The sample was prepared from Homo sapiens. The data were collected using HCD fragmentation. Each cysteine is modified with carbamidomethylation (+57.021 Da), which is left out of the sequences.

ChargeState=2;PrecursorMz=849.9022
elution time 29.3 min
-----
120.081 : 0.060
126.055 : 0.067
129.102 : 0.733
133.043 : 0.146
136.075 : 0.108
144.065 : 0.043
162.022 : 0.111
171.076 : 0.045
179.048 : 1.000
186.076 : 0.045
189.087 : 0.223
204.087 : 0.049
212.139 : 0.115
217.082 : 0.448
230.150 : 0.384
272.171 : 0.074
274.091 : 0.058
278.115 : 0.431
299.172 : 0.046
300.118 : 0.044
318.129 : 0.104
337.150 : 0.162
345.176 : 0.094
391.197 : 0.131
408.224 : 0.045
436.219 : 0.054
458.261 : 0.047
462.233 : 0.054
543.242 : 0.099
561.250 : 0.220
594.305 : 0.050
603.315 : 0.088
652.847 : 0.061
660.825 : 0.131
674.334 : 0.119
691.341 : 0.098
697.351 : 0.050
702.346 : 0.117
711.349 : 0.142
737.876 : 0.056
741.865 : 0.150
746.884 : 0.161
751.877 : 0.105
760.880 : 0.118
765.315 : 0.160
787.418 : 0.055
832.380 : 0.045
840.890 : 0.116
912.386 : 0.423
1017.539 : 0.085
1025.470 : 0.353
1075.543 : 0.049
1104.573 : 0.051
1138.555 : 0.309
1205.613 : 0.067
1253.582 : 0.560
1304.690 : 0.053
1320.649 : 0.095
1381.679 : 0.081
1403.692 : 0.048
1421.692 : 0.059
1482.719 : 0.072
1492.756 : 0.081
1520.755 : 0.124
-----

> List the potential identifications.
1. SETKDLLFRDDTVC (prob. 99%)

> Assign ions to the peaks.
120.081 [imm(F)]; 133.043 [imm(C(cam))]; 179.048 [y1]; 189.087 [a2]; 212.139 [int TK-H2O]; 217.082 [b2]; 230.150 [int TK]; 278.115 [y2]; 300.118 [b3-H2O]; 318.129 [b3]; 345.176 [int TKD]; 458.261 [int TKDL]; 543.242 [b5-H2O]; 561.250 [b5]; 594.305 [b10-H2O^2]; 603.315 [b10^2]; 660.825 [b11^2]; 674.334 [b6]; 691.341 [y11^2]; 702.346 [b12-H2O^2]; 711.349 [b12^2]; 741.865 [y12^2]; 751.877 [b13-H2O^2]; 760.880 [b13^2]; 765.315 [y6]; 787.418 [b7]; 840.890 [precursor-H2O^2]; 912.386 [y7]; 1025.470 [y8]; 1138.555 [y9]; 1205.613 [b10]; 1253.582 [y10]; 1320.649 [b11]; 1381.679 [y11]; 1421.692 [b12]; 1482.719 [y12]; 1492.756 [a13]; 1520.755 [b13]

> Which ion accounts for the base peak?
m/z 179.048: y1, the last residue (C), charge 1+.

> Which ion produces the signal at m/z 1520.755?
The annotation at m/z 1520.755 is b13, which stands for the first 13 residues (SETKDLLFRDDTV), charge 1+.